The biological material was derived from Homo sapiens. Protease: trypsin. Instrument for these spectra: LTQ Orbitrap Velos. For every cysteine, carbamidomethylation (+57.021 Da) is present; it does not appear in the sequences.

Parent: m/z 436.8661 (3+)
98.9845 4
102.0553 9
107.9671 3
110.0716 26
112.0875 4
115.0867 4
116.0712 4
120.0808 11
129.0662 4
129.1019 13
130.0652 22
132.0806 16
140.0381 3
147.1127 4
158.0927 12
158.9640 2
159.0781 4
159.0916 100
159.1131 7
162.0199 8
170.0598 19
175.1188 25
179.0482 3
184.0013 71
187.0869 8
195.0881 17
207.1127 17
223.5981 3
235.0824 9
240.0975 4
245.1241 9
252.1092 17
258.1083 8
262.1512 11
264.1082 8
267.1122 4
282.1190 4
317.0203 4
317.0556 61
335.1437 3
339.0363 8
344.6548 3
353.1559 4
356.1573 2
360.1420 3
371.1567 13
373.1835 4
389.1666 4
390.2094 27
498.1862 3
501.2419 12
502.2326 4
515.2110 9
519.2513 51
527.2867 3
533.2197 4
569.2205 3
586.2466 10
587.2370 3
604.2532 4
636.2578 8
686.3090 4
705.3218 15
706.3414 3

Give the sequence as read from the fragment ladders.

Precursor m/z 436.8661, charge 3+, neutral mass 1307.576 Da.

The y ladder begins at 19.018 (water plus a proton) and is read from the C-terminus:
y1 175.1188: +156.1010 = R
y2 262.1512: +87.0324 = S
y3 390.2094: +128.0582 = Q
y4 519.2513: +129.0419 = E
y5 705.3218: +186.0705 = W
Beyond the last y ion, up to the whole peptide (MH+): 603.26 = residues not identified by this step

b series read N-terminus first; origin at a proton (1.007):
b2 252.1092: +251.1019 = possibly H + N (order not shown)
b3 389.1666: +137.0574 = H
b5 533.2197: +144.0531 = possibly G + S (order not shown)
b6 604.2532: +71.0335 = A

Sequence with mass gaps: [gap 251.1019]H[gap 144.0531]AWEQSR.

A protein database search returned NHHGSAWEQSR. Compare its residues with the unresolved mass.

251.1019 Da is NH, whose residues add up to 251.102.
144.0531 Da is GS, whose residues add up to 144.053.
The peptide's calculated mass is 1307.576 Da.

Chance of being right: 0.99
Peaks accounted for:
| m/z | ion |
|---|---|
| 102.0553 | immonium E |
| 110.0716 | immonium H |
| 112.0875 | immonium R-NH3 |
| 158.0927 | y1-NH3 |
| 159.0781 | int. SA |
| 159.0916 | immonium W |
| 175.1188 | y1 |
| 195.0881 | b3 2+ |
| 223.5981 | b4 2+ |
| 235.0824 | b2-NH3 |
| 245.1241 | y2-NH3 |
| 252.1092 | b2 |
| 258.1083 | b5-H2O 2+ |
| 262.1512 | y2 |
| 264.1082 | int. HGS-H2O |
| 267.1122 | b5 2+ |
| 282.1190 | int. HGS |
| 344.6548 | y5-NH3 2+ |
| 353.1559 | int. HGSA |
| 371.1567 | b3-H2O |
| 373.1835 | y3-NH3 |
| 389.1666 | b3 |
| 390.2094 | y3 |
| 501.2419 | y4-H2O |
| 502.2326 | y4-NH3 |
| 515.2110 | b5-H2O |
| 519.2513 | y4 |
| 533.2197 | b5 |
| 586.2466 | b6-H2O |
| 587.2370 | b6-NH3 |
| 604.2532 | b6 |
| 705.3218 | y5 |